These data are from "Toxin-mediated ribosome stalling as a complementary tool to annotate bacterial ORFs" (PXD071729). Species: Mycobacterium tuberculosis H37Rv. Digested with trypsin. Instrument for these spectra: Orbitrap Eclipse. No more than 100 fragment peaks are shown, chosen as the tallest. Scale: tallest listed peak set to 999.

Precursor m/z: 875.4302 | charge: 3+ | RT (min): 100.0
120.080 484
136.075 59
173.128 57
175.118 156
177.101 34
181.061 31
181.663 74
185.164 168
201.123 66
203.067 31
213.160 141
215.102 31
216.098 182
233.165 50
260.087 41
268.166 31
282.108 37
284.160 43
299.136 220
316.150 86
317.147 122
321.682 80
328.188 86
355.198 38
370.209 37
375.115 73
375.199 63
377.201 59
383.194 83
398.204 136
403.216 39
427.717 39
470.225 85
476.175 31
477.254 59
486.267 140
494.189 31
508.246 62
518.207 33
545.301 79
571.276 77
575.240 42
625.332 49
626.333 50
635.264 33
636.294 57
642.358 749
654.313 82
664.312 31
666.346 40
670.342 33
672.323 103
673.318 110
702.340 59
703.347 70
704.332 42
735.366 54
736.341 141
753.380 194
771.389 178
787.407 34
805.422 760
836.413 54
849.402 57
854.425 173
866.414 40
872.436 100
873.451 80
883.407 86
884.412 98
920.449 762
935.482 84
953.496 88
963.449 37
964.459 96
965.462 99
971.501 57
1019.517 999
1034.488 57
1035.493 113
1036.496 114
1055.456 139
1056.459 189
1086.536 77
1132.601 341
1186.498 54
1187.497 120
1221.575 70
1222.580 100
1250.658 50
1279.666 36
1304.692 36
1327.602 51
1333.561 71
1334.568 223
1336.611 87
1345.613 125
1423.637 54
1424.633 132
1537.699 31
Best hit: SPVADTTVTVDSDGFIVDYPGLAER
Conf.: 99%
Close rivals: none
Mods: none
Precursor mass error: +1.3 ppm
Explained intensity: 61%
Bonds covered: 18 of 24
Measured neutral mass: 2623.269 Da
Assigned peaks: 120.08 = imm. F, 136.08 = imm. Y, 173.13 = int. TV-CO, 175.12 = y1, 185.16 = int. IV-CO, 201.12 = int. TV, 203.07 = int. DS, 213.16 = int. IV, 215.10 = int. VD, 260.09 = int. SDG, 268.17 = int. PVA, 284.16 = b3, 316.15 = int. TVD, 321.68 = y6(2+), 328.19 = int. IVD, 355.20 = b4, 375.12 = int. DSDG, 375.20 = y3, 383.19 = int. PVAD, 403.22 = y7(2+), 470.23 = b5, 545.30 = y5, 571.28 = b6, 625.33 = y6-NH3, 642.36 = y6, 654.31 = b7-H2O, 672.32 = b7, 753.38 = b8-H2O, 771.39 = b8, 787.41 = y7-H2O, 805.42 = y7, 854.43 = b9-H2O, 872.44 = b9, 920.45 = y8, 953.50 = b10-H2O, 971.50 = b10, 1019.52 = y9, 1086.54 = b11, 1132.60 = y10, 1279.67 = y11, 1327.60 = b14-H2O, 1345.61 = b14
Probable co-eluting peptide: SQTVFMGDFPMMTEK (2+, m/z 874.89): 216.10 = b2, 317.15 = b3, 377.20 = y3, 508.25 = y4, 736.34 = y6, 883.41 = y7, 1055.46 = y9, 1186.50 = y10, 1333.56 = y11